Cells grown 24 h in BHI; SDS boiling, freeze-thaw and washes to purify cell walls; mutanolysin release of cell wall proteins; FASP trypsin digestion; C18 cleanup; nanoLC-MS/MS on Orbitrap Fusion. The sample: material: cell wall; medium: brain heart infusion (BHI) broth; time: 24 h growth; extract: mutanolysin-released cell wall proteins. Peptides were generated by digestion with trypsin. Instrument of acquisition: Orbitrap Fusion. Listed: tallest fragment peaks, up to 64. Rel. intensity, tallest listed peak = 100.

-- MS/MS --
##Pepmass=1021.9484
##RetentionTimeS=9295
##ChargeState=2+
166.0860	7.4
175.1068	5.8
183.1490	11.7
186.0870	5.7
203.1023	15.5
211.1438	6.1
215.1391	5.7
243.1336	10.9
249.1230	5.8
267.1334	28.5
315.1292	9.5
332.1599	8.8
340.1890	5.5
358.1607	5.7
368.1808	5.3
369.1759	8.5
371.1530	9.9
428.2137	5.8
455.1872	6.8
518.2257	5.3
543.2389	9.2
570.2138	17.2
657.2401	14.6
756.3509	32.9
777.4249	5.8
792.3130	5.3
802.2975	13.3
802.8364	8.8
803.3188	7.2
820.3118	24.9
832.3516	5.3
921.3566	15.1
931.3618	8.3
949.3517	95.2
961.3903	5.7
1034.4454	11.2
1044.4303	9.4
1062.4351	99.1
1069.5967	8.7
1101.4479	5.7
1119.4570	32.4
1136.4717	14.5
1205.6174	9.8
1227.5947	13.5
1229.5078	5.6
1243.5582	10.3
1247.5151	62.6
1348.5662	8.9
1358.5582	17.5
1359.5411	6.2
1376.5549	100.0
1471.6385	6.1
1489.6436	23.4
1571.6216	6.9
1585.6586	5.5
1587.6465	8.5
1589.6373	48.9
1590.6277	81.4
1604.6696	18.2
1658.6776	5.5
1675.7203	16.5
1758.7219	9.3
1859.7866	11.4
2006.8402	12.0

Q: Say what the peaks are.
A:
- 166.0860: y1
- 175.1068: int TT-28
- 186.0870: int GQ
- 203.1023: int TT
- 215.1391: int EL-28
- 243.1336: int EL
- 249.1230: y2-18
- 267.1334: y2
- 315.1292: int GQE
- 358.1607: int ELD
- 368.1808: y3
- 428.2137: int ELGQ
- 455.1872: b4
- 570.2138: b5
- 657.2401: b6
- 792.3130: a7
- 802.2975: b7-18
- 802.8364: b14^2
- 820.3118: b7
- 921.3566: a8
- 949.3517: b8
- 1034.4454: a9
- 1044.4303: b9-18
- 1062.4351: b9
- 1101.4479: b10-18
- 1119.4570: b10
- 1229.5078: b11-18
- 1247.5151: b11
- 1348.5662: a12
- 1358.5582: b12-18
- 1359.5411: b12-17
- 1376.5549: b12
- 1471.6385: b13-18
- 1489.6436: b13
- 1587.6465: b14-17
- 1604.6696: b14
- 1658.6776: b15-17
- 1859.7866: b17-18

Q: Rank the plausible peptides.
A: TSEHDSYELGQELDATTF
Estimated confidence: 99%
Alternatives: none close

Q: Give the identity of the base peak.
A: You are looking at b12 at m/z 1376.5549, which corresponds to the first 12 residues (TSEHDSYELGQE), charge 1+.

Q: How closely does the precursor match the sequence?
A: The m/z calculates to 1021.9449, so the error is +3.4 ppm.

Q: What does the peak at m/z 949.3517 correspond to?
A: m/z 949.3517 represents b8, namely the first 8 residues (TSEHDSYE), charge 1+.